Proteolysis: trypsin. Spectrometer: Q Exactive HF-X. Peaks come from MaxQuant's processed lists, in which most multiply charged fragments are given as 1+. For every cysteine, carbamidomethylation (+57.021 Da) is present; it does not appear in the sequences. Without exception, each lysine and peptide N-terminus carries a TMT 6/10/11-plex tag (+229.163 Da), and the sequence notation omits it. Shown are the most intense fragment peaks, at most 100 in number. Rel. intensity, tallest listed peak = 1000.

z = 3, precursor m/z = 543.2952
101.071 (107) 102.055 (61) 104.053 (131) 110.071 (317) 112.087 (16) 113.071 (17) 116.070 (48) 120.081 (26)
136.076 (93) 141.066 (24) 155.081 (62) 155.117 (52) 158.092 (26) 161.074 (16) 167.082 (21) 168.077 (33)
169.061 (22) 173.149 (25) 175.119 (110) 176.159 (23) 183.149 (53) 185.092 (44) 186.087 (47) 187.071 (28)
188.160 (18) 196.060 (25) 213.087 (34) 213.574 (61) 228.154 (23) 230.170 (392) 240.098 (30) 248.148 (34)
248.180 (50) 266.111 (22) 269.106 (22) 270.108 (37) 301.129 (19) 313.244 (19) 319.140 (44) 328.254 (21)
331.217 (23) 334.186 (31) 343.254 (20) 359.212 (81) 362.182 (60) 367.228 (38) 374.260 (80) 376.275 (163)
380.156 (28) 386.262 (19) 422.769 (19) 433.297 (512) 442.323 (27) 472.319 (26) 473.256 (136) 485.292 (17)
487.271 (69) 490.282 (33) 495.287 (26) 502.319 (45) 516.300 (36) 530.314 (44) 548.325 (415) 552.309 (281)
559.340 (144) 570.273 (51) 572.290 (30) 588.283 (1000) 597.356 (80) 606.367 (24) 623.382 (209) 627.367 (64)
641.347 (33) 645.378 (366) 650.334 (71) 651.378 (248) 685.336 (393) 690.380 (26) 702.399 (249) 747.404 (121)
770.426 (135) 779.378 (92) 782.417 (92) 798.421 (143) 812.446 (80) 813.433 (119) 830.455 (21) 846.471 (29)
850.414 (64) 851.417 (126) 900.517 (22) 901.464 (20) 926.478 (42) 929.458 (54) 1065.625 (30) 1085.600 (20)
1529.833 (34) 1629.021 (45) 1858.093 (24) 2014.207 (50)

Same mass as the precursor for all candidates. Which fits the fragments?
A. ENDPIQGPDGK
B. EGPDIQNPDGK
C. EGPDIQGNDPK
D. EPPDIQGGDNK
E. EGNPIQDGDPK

ENDPIQGPDGK, option A. Counting the matched b and y ions gives 12 for A, 5 for B, 4 for C, 2 for D and 3 for E.

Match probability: 99%
Fragment ions: {"b3": 588.28, "y2": 433.30, "y3": 548.33, "b4": 685.34, "tag ion": 230.17, "y4": 645.38, "y5": 702.40, "y1": 376.28, "b5": 798.42, "b2": 473.26, "a5": 770.43, "y6-NH3": 813.43, "Q immonium": 101.07, "b1": 359.21, "y6-H2O": 812.45, "y4-H2O": 627.37, "int(GP)": 155.08, "E immonium": 102.06, "b3-H2O": 570.27, "int(QG)": 186.09, "y3-H2O": 530.31, "int(DP-CO)": 185.09, "b6": 926.48, "int(GPD)": 270.11, "int(DP)": 213.09, "int(QG-CO)": 158.09, "a1": 331.22, "y6": 830.46}